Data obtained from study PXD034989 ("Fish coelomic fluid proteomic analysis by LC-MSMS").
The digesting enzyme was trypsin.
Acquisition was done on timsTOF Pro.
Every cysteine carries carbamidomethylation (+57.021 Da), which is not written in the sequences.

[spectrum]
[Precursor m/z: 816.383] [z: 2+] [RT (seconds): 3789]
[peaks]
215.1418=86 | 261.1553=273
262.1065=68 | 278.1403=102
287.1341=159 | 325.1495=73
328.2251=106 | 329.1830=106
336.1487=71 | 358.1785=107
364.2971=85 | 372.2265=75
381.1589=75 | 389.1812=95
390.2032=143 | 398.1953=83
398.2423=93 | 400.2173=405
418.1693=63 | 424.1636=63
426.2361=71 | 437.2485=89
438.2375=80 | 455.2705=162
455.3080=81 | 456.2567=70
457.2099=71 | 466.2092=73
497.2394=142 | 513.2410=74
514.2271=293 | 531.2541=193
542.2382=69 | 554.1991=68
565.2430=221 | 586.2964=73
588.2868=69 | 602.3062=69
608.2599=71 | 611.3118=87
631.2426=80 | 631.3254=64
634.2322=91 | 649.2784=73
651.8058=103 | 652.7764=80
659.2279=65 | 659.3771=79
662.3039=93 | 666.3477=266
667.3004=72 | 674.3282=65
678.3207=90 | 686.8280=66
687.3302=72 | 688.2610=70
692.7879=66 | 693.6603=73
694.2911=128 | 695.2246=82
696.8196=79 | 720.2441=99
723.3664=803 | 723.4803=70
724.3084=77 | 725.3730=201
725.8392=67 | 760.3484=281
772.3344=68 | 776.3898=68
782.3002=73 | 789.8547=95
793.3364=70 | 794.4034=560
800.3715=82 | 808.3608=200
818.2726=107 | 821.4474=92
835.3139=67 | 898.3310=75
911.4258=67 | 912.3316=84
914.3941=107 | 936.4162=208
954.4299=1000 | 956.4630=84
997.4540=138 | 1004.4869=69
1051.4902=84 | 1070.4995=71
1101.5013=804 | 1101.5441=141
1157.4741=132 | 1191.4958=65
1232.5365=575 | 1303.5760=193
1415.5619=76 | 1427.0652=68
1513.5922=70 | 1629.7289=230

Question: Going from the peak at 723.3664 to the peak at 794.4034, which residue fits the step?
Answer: The gap equals 71.0370 and corresponds to alanine (A), which has a residue mass of 71.0371.

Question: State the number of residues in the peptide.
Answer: Residue count: 15.

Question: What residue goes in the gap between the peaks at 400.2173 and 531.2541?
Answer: Taking the difference yields 131.0368, in agreement with methionine (M), residue mass 131.0405.

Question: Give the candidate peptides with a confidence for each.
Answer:
1. ITNAMFCAGYLEGGK - 99%

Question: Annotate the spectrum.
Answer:
mz,ion
215.1418,b2
261.1553,y3
287.1341,internal TNA
329.1830,b3
372.2265,a4
390.2032,y4
400.2173,b4
513.2410,b5-18
514.2271,b5-17
531.2541,b5
608.2599,y11-17^2+
666.3477,y6
678.3207,b6
723.3664,y7
776.3898,y8-18
794.4034,y8
936.4162,y9-18
954.4299,y9
1101.5013,y10
1232.5365,y11
1303.5760,y12